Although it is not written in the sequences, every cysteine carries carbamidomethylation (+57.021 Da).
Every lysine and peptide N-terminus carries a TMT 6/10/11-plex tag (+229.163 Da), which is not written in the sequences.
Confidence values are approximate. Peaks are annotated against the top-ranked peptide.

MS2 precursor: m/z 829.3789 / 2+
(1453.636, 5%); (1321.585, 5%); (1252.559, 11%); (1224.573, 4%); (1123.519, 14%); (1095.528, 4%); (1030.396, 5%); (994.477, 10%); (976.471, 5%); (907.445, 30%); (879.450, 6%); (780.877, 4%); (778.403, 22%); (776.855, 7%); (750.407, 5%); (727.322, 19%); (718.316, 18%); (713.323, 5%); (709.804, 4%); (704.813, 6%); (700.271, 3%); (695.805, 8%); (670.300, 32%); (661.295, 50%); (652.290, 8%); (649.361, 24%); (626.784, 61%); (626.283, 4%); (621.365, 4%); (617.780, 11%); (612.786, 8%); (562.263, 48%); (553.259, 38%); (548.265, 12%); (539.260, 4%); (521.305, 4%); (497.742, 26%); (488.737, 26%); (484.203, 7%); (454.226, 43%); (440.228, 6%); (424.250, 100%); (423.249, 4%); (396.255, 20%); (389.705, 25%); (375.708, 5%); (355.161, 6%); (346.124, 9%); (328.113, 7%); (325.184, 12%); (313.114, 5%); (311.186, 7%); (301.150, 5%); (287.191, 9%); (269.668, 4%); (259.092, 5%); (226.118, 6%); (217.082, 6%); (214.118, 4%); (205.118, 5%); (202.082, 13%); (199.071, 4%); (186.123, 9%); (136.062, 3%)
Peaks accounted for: 205.118 [y(2) +VS], 287.191 [b(1) +G], 424.250 [b(2) +H], 521.305 [b(3) +P], 649.361 [b(4) +Q], 778.403 [b(5) +E], 907.445 [b(6) +E], 454.226 [b(6) 2+], 994.477 [b(7) +S], 497.742 [b(7) 2+], 1123.519 [b(8) +E], 562.263 [b(8) 2+], 1252.559 [b(9) +E], 626.784 [b(9) 2+], 670.300 [b(10) 2+ +S], 1453.636 [b(11) +N], 727.322 [b(11) 2+], 776.855 [b(12) 2+ +V], 301.150 [y(3)-H2O], 976.471 [b(7)-H2O], 488.737 [b(7)-H2O 2+], 553.259 [b(8)-H2O 2+], 617.780 [b(9)-H2O 2+], 1321.585 [b(10)-H2O], 661.295 [b(10)-H2O 2+], 718.316 [b(11)-H2O 2+], 396.255 [a(2)], 621.365 [a(4)], 750.407 [a(5)], 879.450 [a(6)], 1095.528 [a(8)], 1224.573 [a(9)], 186.123 [internal-NV-CO], 199.071 [internal-ES-H2O], 202.082 [internal-SN], 214.118 [internal-NV], 217.082 [internal-ES], 226.118 [internal-PQ], 259.092 [internal-EE], 328.113 [internal-EES-H2O], 346.124 [internal-EES], 355.161 [internal-PQE], 484.203 [internal-PQEE]
Top hit: GHPQEESEESNVS
Probability correct: 99%
Molecular formula: C64[13C]4H105N18[15N]O29 | Monoisotopic mass: 1656.7430 Da | Explained intensity: 84% | Bond coverage: 12 of 12 | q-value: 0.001 | Taxon: Homo sapiens | Neutral mass: 1656.743 Da | Cleavage: one end was not made by the enzyme

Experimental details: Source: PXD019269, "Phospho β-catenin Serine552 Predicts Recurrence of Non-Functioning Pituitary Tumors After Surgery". This sample is of Homo sapiens origin. The sample: material: pituitary tumour tissue; clinical group: non-functioning pituitary tumour; extract: TiO2 phosphopeptide enrichment; tmt channels: non-invasive/non-recurrent (126), invasive (127, 129), recurrent (130); fraction: bRPLC fraction 12. Proteolysis was carried out with trypsin. Tandem mass spectra were obtained on LTQ Orbitrap by means of HCD fragmentation.